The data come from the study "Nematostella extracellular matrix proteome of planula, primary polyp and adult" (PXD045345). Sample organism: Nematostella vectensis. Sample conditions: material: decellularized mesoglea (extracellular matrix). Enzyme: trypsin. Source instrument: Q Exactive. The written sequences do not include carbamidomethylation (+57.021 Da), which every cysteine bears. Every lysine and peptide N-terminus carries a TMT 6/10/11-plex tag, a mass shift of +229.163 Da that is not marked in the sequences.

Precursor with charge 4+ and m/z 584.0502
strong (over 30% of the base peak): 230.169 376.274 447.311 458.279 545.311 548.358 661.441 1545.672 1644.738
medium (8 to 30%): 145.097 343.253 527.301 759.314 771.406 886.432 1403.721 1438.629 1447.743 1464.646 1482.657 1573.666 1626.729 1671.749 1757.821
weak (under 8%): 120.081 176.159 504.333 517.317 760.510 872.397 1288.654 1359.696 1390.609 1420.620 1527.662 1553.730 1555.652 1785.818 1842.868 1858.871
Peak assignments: no ion series assigned
First choice: no peptide assigned
Measured neutral mass: 2332.172 Da